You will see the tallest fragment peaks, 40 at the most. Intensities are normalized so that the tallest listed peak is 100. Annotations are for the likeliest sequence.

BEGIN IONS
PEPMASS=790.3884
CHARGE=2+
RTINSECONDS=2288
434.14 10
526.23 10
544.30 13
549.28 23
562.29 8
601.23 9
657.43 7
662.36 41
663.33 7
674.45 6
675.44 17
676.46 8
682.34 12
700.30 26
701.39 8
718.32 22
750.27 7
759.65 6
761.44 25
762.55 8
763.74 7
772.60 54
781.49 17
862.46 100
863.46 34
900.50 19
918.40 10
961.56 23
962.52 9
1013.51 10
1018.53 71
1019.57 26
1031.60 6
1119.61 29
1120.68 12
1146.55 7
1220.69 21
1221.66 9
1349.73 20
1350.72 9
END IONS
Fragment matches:
434.14 → y4
549.28 → y5
662.36 → y6
761.44 → y7
862.46 → y8
961.56 → y9
1018.53 → y10
1119.61 → y11
1220.69 → y12
1349.73 → y13
675.44 → y13++
562.29 → b5
718.32 → b7
918.40 → b9
1031.60 → b10
1146.55 → b11
544.30 → b5-H2O
601.23 → b6-H2O
700.30 → b7-H2O
900.50 → b9-H2O
1013.51 → b10-H2O
781.49 → precursor-H2O++
663.33 → y6 M+1
701.39 → b7-H2O M+1
762.55 → y7 M+1
863.46 → y8 M+1
962.52 → y9 M+1
1019.57 → y10 M+1
1120.68 → y11 M+1
1221.66 → y12 M+1
1350.72 → y13 M+1
Leading candidate: TEETTGVTVLDSAEK
Match confidence: firm, 99%
Modifications: none
Formula: C65H110N16O29
Calculated monoisotopic mass: 1578.7625 Da
Bond coverage: 10 of 14
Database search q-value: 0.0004
Order not shown by the fragments: T1-E2, S12-K15

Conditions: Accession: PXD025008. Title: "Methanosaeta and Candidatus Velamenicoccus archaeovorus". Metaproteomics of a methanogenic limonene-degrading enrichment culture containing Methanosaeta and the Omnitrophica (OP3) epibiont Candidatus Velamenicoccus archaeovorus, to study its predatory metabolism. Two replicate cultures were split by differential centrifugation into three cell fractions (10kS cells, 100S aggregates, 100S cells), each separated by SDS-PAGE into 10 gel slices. Sample details: run type: fraction series; organism: Methanosaeta and Candidatus Velamenicoccus archaeovorus (enrichment culture); material: cells; medium: methanogenic medium with limonene as carbon source; fraction: gel slice 01. Peptides were generated by digestion with trypsin. Instrument: LTQ Orbitrap Velos; fragmentation: CID. Low-resolution MS/MS; allow 0.5 m/z on fragment masses.